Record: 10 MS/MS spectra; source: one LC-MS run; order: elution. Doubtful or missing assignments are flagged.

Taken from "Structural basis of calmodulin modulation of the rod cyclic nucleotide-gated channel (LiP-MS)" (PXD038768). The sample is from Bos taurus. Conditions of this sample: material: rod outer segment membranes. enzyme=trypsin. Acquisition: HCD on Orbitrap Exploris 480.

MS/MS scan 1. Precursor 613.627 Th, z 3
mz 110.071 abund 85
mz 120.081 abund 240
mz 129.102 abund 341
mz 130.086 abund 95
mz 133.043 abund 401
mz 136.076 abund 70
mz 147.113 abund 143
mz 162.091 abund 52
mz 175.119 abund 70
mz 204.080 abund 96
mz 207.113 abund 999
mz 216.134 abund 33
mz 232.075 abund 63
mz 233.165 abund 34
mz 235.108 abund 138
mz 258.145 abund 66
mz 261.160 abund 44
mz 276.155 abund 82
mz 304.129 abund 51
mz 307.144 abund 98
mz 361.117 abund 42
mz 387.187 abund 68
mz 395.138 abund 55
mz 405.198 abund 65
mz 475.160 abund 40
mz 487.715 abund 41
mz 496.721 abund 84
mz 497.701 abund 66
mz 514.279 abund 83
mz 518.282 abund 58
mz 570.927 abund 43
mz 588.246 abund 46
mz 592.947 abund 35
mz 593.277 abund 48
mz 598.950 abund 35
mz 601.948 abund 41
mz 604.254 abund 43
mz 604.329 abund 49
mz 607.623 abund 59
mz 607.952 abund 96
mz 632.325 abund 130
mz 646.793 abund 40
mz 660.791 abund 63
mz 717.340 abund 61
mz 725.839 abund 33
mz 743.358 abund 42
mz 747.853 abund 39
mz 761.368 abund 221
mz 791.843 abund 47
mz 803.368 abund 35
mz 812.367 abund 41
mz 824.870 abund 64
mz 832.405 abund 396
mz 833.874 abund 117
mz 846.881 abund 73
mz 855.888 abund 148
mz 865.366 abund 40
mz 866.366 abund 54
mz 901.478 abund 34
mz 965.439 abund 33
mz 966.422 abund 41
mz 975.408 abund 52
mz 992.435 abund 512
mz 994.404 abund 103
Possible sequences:
#1 KSEHATEGETVILVC[Carbamidomethyl]K + a calcium ion in place of two protons (+37.947 Da) (site open) (high, 90%)
Assigned peaks: 110.071 (Imm-H) | 129.102 (y1-H2O+) | 130.086 (y1-NH3+) | 133.043 (Imm-C(cam)) | 147.113 (y1+) | 216.134 (b2+) | 307.144 (y2+) | 570.927 (y15+++) | 593.277 (y10++) | 604.254 (b11++) | 607.623 (precursor-H2O+++) | 607.952 (precursor-NH3+++) | 660.791 (b12++) | 717.340 (b13++) | 747.853 (y13++) | 803.368 (y14-H2O++) | 812.367 (y14++) | 846.881 (b15++) | 855.888 (y15++)

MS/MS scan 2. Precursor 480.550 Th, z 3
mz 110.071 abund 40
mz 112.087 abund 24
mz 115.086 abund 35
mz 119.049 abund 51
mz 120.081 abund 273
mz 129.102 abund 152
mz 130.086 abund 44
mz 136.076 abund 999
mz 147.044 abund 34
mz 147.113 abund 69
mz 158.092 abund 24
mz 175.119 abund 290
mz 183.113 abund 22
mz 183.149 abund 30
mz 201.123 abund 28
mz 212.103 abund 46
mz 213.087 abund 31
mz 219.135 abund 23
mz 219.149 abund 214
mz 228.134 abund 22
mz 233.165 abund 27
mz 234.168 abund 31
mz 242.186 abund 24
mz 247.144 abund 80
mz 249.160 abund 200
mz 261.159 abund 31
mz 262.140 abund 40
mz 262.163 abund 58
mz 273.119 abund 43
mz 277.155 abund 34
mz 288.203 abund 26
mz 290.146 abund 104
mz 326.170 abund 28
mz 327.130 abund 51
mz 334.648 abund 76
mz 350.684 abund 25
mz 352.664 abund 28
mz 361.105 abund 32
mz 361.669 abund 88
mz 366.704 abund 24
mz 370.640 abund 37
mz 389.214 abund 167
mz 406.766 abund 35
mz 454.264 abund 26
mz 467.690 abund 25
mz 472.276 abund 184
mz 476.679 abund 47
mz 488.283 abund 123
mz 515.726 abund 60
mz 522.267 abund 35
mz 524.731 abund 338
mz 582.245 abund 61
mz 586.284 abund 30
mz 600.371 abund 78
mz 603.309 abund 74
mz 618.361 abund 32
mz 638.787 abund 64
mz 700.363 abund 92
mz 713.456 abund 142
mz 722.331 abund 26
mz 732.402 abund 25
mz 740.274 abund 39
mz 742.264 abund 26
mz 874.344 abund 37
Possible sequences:
#1 YLDPNDPDVVDR plus a sodium ion in place of a proton (+21.982 Da), site not determined (high, 90%)
Assigned peaks: 112.087 (Imm-R-NH3) | 136.076 (Imm-Y) | 158.092 (y1-NH3+) | 175.119 (y1+) | 212.103 (int. PN) | 213.087 (int. DP) | 249.160 (a2+) | 273.119 (y2-NH3+) | 277.155 (b2+) | 290.146 (y2+) | 326.170 (int. LDP) | 327.130 (int. DPN) | 350.684 (y6++) | 389.214 (y3+) | 488.283 (y4+) | 524.731 (y9++) | 582.245 (y10++) | 586.284 (y5-NH3+) | 603.309 (y5+) | 638.787 (y11++) | 700.363 (y6+)

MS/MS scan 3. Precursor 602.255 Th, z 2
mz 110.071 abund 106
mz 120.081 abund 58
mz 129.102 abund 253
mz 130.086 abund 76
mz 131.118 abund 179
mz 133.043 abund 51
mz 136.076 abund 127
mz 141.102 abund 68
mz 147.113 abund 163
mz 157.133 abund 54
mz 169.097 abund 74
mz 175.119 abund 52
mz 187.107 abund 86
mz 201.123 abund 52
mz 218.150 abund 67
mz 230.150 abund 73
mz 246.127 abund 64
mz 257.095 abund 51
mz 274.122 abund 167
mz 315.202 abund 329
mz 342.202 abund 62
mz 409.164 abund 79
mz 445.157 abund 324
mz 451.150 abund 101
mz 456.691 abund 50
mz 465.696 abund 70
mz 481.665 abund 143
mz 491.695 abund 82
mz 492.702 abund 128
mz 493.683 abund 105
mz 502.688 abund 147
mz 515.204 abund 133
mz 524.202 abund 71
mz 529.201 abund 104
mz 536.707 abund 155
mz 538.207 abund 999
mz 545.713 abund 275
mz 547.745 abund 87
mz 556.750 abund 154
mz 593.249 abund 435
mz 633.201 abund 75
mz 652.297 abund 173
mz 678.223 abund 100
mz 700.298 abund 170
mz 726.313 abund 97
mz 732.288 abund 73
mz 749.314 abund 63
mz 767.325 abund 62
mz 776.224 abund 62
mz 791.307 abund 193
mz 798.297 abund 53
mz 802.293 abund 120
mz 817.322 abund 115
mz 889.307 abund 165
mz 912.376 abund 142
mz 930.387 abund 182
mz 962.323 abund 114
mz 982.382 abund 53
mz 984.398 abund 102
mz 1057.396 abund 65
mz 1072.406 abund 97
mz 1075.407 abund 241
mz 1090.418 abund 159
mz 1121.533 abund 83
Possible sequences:
#1 IC[Carbamidomethyl]YDALDPAK with a calcium ion in place of two protons (+37.947 Da) (unlocalised) (high, 90%)
Assigned peaks: 129.102 (y1-H2O+) | 130.086 (y1-NH3+) | 133.043 (Imm-C(cam)) | 136.076 (Imm-Y) | 147.113 (y1+) | 201.123 (y2-NH3+) | 218.150 (y2+) | 246.127 (a2+) | 274.122 (b2+) | 315.202 (y3+) | 451.150 (y4-NH3+) | 456.691 (y8-H2O++) | 465.696 (y8++) | 536.707 (y9-H2O++) | 545.713 (y9++) | 593.249 (precursor-H2O++) | 652.297 (y6+) | 749.314 (y7-H2O+) | 767.325 (y7+) | 889.307 (b7+) | 912.376 (y8-H2O+) | 930.387 (y8+) | 1057.396 (b9+) | 1072.406 (y9-H2O+) | 1090.418 (y9+)

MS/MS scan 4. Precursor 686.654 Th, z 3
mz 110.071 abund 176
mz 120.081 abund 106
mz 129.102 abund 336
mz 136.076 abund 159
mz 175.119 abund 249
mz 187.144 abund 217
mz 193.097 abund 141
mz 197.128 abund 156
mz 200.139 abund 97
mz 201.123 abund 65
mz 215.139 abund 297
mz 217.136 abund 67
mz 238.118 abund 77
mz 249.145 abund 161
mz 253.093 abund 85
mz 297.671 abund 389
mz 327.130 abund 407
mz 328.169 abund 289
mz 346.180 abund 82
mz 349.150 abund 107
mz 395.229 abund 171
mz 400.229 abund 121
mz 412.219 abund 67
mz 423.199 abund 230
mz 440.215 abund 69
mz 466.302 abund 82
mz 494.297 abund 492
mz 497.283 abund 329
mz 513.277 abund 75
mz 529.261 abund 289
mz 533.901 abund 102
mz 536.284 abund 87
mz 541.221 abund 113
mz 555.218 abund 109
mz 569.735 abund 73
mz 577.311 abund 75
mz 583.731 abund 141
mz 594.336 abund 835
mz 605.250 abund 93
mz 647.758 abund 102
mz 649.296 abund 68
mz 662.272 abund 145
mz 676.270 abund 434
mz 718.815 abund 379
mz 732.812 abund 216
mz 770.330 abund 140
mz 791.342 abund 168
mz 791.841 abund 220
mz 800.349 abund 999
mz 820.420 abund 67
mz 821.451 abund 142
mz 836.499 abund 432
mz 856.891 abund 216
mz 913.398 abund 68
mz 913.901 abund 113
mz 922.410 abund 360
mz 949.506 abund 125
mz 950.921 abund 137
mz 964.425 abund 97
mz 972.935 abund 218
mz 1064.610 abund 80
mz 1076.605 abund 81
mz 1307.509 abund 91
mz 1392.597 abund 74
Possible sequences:
#1 LTMLPEC[Carbamidomethyl]PEGAGGLPPPQR and a calcium ion in place of two protons (+37.947 Da), position not fixed by the fragments (high, 90%)
Assigned peaks: 175.119 (y1+) | 187.144 (a2+) | 197.128 (b2-H2O+) | 215.139 (b2+) | 249.145 (y4++) | 297.671 (y5++) | 328.169 (b3-H2O+) | 346.180 (b3+) | 400.229 (y3+) | 497.283 (y4+) | 577.311 (y5-NH3+) | 594.336 (y5+) | 791.342 (y15-H2O++) | 791.841 (y15-NH3++) | 800.349 (y15++) | 856.891 (y16++) | 913.398 (y17-H2O++) | 913.901 (y17-NH3++) | 922.410 (y17++) | 964.425 (y18-NH3++) | 972.935 (y18++)

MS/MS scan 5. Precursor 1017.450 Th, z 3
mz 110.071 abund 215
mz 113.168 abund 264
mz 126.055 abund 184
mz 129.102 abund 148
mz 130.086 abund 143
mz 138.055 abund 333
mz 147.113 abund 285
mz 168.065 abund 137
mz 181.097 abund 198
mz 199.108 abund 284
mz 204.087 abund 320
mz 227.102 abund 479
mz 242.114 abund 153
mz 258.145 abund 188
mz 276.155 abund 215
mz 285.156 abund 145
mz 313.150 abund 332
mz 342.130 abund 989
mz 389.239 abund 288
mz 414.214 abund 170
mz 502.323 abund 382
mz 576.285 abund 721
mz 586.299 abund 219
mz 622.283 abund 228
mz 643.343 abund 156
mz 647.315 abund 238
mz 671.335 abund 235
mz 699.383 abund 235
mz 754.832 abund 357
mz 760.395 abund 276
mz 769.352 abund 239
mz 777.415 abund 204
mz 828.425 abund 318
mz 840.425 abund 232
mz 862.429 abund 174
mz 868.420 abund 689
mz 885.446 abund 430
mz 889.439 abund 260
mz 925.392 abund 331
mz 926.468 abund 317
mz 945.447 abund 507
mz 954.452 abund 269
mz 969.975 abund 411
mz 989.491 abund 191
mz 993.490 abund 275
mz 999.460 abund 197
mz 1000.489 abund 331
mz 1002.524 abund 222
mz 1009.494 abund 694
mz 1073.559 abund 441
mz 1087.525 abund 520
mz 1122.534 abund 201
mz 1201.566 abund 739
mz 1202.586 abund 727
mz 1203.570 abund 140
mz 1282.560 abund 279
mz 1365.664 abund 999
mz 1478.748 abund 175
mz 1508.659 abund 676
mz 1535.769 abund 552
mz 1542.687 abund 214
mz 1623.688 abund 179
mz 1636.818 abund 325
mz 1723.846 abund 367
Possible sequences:
#1 YLHTALEGMANPEDPEC[Carbamidomethyl]ESEGW[Dioxidation]LLEK (high, 90%)
Assigned peaks: 110.071 (Imm-H) | 129.102 (y1-H2O+) | 130.086 (y1-NH3+) | 147.113 (y1+) | 258.145 (y2-H2O+) | 276.155 (y2+) | 342.130 (int. PED) | 389.239 (y3+) | 414.214 (b3+) | 502.323 (y4+) | 586.299 (b5+) | 699.383 (b6+) | 754.832 (y12++) | 760.395 (y6-NH3+) | 777.415 (y6+) | 828.425 (b7+) | 885.446 (b8+) | 925.392 (y15++) | 993.490 (y8+) | 1087.525 (b10+) | 1122.534 (y9+) | 1201.566 (b11+) | 1282.560 (y10+) | 1508.659 (y12+) | 1542.687 (b14+) | 1623.688 (y13+)

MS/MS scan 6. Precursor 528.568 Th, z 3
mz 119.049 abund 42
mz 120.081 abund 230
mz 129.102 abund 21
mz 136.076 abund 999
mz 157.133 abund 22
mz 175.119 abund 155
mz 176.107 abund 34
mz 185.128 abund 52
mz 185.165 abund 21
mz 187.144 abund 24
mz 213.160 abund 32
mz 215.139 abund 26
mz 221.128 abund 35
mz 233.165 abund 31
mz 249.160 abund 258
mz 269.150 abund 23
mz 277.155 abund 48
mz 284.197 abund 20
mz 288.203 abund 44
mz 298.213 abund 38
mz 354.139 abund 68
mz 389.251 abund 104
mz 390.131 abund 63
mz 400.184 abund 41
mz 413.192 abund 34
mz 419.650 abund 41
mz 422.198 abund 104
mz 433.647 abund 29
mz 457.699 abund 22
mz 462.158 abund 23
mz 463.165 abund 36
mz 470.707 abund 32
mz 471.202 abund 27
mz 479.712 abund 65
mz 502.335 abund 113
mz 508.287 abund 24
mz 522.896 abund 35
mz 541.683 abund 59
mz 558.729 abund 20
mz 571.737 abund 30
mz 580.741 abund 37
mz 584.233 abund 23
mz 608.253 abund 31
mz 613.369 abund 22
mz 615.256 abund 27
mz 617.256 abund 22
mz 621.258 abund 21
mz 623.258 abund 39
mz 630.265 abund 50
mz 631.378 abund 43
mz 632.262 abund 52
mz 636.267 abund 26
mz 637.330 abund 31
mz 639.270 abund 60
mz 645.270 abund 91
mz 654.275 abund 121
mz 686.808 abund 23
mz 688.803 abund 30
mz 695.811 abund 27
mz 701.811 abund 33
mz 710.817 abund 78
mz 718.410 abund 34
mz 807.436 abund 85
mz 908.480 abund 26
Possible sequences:
#1 YLFSDDSSELTIR and a calcium ion in place of two protons (+37.947 Da), position not fixed by the fragments (high, 90%)
Assigned peaks: 120.081 (Imm-F) | 136.076 (Imm-Y) | 175.119 (y1+) | 187.144 (int. LT-CO) | 215.139 (int. LT) | 249.160 (a2+) | 277.155 (b2+) | 288.203 (y2+) | 389.251 (y3+) | 470.707 (y8-H2O++) | 471.202 (y8-NH3++) | 479.712 (y8++) | 502.335 (y4+) | 522.896 (precursor-NH3+++) | 571.737 (y10-H2O++) | 580.741 (y10++) | 613.369 (y5-H2O+) | 631.378 (y5+) | 645.270 (y11-H2O++) | 654.275 (y11++) | 701.811 (y12-H2O++) | 710.817 (y12++) | 718.410 (y6+)

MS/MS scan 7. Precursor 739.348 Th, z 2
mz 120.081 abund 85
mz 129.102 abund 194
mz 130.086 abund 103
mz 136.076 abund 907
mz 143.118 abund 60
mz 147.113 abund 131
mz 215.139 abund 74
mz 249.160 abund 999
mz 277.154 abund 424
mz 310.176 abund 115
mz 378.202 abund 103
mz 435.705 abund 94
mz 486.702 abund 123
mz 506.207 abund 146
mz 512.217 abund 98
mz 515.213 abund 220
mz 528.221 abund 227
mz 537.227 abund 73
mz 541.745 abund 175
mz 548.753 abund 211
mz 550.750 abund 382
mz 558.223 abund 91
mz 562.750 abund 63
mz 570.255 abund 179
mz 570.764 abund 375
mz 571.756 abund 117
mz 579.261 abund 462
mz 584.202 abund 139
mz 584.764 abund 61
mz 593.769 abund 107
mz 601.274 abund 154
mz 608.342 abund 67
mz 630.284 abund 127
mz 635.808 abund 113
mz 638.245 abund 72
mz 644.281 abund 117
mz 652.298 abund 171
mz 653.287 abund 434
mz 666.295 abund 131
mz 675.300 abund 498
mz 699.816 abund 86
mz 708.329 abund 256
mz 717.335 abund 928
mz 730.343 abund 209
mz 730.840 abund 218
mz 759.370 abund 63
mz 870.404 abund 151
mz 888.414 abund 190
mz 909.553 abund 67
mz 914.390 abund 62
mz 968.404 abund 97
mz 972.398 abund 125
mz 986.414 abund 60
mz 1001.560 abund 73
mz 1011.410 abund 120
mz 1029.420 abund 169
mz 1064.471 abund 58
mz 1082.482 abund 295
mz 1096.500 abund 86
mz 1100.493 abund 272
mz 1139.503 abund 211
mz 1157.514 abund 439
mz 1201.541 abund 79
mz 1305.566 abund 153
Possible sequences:
#1 YITPDELANLYK with a calcium ion in place of two protons (+37.947 Da) (unlocalised) (high, 90%)
Assigned peaks: 129.102 (y1-H2O+) | 130.086 (y1-NH3+) | 136.076 (Imm-Y) | 147.113 (y1+) | 249.160 (a2+) | 277.154 (b2+) | 310.176 (y2+) | 378.202 (b3+) | 435.705 (y7-H2O++) | 541.745 (y9-H2O++) | 550.750 (y9++) | 601.274 (y10++) | 608.342 (y5+) | 730.343 (precursor-H2O++) | 730.840 (precursor-NH3++) | 870.404 (y7-H2O+) | 888.414 (y7+) | 986.414 (y8-NH3+) | 1082.482 (y9-H2O+) | 1100.493 (y9+) | 1201.541 (y10+)

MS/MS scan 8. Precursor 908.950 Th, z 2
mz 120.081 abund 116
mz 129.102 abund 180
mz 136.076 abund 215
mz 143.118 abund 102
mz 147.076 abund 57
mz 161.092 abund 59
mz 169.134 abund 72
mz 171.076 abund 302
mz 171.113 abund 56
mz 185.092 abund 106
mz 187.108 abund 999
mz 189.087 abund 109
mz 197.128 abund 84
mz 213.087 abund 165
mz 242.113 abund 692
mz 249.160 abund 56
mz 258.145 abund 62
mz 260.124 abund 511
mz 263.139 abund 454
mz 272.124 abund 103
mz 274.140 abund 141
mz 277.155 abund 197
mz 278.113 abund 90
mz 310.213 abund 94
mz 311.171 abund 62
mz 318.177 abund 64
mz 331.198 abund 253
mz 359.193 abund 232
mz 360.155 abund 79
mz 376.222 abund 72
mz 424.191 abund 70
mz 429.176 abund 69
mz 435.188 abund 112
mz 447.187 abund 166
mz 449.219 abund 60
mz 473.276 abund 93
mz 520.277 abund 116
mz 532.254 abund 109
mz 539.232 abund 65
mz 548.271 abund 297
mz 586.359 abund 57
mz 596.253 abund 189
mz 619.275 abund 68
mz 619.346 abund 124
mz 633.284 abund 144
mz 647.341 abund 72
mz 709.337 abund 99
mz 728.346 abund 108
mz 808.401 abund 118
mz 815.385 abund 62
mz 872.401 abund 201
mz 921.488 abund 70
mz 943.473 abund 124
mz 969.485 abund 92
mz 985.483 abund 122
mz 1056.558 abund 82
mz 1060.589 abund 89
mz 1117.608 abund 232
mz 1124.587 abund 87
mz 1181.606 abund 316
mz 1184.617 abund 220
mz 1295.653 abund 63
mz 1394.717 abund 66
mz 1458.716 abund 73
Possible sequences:
#1 TSAVYNPVIYIM[Oxidation]M[Carbamidomethyl]NK (low, 55%)
#2 TSAVYNPVIYIM[Oxidation]MNK[Carbamidomethyl] (very low, 10%)
The fragments leave the site open.
Assigned peaks under the best match: 129.102 (y1-H2O+) | 136.076 (Imm-Y) | 161.092 (a2+) | 171.076 (b2-H2O+) | 189.087 (b2+) | 242.113 (b3-H2O+) | 258.145 (int. SAV) | 260.124 (b3+) | 310.213 (int. PVI) | 311.171 (int. NPV) | 331.198 (a4+) | 359.193 (b4+) | 376.222 (int. VIY) | 424.191 (int. YIM[Oxidation]) | 449.219 (y3+) | 473.276 (int. PVIY) | 532.254 (y4-CH4SO+) | 586.359 (int. PVIYI) | 596.253 (y4+) | 619.275 (b6-NH3+) | 709.337 (y5+) | 808.401 (y6-CH4SO+) | 872.401 (y6+) | 921.488 (y7-CH4SO+) | 985.483 (y7+) | 1117.608 (y9-CH4SO+) | 1181.606 (y9+) | 1295.653 (y10+) | 1394.717 (y11-CH4SO+) | 1458.716 (y11+)

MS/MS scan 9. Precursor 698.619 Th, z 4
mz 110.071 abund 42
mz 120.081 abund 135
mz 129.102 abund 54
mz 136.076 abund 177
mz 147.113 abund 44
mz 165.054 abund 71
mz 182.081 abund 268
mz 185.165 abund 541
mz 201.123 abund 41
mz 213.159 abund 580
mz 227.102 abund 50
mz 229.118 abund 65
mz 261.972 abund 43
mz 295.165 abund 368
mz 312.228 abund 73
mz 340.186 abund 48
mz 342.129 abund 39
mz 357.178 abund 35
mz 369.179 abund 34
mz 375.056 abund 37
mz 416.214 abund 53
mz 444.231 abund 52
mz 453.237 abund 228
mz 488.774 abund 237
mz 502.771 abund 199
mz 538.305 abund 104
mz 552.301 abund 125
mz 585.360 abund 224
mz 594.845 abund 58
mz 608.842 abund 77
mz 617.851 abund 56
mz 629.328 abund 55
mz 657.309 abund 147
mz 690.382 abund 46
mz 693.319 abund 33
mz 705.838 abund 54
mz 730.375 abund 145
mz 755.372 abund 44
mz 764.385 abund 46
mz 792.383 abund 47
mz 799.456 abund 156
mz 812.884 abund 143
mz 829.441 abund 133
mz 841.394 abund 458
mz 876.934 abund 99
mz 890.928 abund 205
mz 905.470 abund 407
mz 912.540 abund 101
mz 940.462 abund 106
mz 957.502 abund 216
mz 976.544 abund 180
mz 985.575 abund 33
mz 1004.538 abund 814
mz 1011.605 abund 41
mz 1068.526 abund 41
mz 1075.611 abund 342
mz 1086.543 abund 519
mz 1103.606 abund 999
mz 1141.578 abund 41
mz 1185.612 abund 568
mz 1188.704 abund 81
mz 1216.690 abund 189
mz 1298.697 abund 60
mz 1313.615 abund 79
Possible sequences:
#1 DYIDH[Carbamidomethyl]VERVEPVDGVVLVDPELVK (very low, 25%)
Assigned peaks: 110.071 (Imm-H) | 129.102 (y1-H2O+) | 136.076 (Imm-Y) | 147.113 (y1+) | 585.360 (y5+) | 657.309 (b10++) | 705.838 (b11++) | 755.372 (b12++) | 799.456 (y7+) | 812.884 (b13++) | 841.394 (b14++) | 890.928 (b15++) | 912.540 (y8+) | 940.462 (b16++) | 1011.605 (y9+) | 1313.615 (b10+)

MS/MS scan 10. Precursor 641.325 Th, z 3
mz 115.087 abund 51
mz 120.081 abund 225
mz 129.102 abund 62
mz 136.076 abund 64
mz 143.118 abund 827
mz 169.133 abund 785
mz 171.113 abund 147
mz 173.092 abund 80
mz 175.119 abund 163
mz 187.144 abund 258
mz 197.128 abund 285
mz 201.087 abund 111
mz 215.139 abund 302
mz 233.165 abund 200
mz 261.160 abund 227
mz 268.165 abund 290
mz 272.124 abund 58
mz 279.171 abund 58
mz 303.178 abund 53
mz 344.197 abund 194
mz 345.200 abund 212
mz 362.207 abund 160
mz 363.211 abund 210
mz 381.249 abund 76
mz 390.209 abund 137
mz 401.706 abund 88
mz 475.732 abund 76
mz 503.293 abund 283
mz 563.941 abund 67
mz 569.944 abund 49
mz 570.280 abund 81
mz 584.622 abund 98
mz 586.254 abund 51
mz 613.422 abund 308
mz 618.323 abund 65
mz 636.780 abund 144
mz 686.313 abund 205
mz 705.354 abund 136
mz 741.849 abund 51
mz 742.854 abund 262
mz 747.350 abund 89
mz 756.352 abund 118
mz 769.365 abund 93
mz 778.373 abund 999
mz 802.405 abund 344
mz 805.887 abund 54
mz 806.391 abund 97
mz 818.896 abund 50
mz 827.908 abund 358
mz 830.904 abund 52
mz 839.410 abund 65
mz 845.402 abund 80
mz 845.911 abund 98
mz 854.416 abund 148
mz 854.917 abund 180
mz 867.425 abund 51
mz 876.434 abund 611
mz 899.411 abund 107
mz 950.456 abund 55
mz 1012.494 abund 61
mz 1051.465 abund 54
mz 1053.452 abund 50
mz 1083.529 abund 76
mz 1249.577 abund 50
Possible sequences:
#1 GLPVALVTSMEPSDLSGAR and a sodium ion in place of a proton (+21.982 Da), position not fixed by the fragments (high, 90%)
Assigned peaks: 143.118 (a2+) | 169.133 (int. PV-CO) | 171.113 (b2+) | 175.119 (y1+) | 197.128 (int. PV) | 268.165 (b3+) | 303.178 (y3+) | 381.249 (int. LPVA) | 390.209 (y4+) | 401.706 (y8++) | 503.293 (y5+) | 584.622 (y17+++) | 586.254 (y11++) | 618.323 (y6+) | 636.780 (y12++) | 686.313 (y13++) | 705.354 (y7+) | 742.854 (y14++) | 769.365 (y15-H2O++) | 778.373 (y15++) | 802.405 (y8+) | 818.896 (y16-H2O++) | 827.908 (y16++) | 867.425 (y17-H2O++) | 876.434 (y17++)